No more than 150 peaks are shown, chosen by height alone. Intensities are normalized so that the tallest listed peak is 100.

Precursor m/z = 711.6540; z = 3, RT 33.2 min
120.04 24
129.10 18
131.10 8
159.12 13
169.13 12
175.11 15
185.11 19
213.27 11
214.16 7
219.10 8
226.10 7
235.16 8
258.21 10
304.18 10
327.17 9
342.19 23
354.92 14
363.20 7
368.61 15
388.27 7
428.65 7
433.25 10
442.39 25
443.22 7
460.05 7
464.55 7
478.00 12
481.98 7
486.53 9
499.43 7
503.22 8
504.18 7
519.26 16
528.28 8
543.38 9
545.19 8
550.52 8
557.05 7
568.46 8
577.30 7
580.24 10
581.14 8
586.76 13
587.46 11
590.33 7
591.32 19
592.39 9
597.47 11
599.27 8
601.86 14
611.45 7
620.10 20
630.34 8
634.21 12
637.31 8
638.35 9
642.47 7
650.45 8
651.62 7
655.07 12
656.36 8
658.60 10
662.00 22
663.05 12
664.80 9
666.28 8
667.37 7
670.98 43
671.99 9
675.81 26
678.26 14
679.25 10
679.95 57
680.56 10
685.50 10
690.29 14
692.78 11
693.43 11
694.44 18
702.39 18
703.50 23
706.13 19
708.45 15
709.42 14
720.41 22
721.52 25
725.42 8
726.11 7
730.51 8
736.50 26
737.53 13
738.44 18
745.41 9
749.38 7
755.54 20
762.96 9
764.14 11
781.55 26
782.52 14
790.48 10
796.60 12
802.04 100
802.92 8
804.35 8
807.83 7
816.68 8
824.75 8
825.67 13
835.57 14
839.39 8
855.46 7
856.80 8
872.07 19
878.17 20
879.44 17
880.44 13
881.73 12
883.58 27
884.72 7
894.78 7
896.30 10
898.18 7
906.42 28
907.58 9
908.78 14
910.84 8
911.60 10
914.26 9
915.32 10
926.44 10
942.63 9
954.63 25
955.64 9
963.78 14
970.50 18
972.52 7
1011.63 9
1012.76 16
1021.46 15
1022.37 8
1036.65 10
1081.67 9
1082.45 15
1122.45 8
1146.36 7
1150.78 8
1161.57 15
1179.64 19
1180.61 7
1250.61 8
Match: GRPPGDGVFAGTDGEESAEER
How sure: almost certain, 99%
Modified residues: none
Chemical formula: C87H133N27O36
Calculated monoisotopic mass: 2131.9407 Da
Precursor error: -0.2 ppm
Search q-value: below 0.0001
Protein's organism: Toxoplasma gondii
Neutral mass: 2131.940 Da
Labelled peaks: 304.18 [y(2)], 433.25 [y(3)], 442.39 [b(9)++], 478.00 [b(10)++], 557.05 [b(12)++], 590.33 [y(11)++], 591.32 [y(5)], 592.39 [y(5) isotope], 637.31 [b(7)], 702.39 [y(6)-H2O], 720.41 [y(6)], 736.50 [b(8)], 737.53 [b(8) isotope], 883.58 [b(9)], 884.72 [b(9) isotope], 906.42 [y(8)], 907.58 [y(8) isotope], 954.63 [b(10)], 955.64 [b(10) isotope], 1011.63 [b(11)], 1021.46 [y(9)], 1022.37 [y(9) isotope], 1179.64 [y(11)], 1180.61 [y(11) isotope], 1250.61 [y(12)]

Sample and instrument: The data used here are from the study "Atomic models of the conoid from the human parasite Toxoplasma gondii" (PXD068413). organism=Toxoplasma gondii. Proteolysis: trypsin. Measurements were performed with Orbitrap Eclipse as the instrument. Fragment tolerance: 0.5 m/z.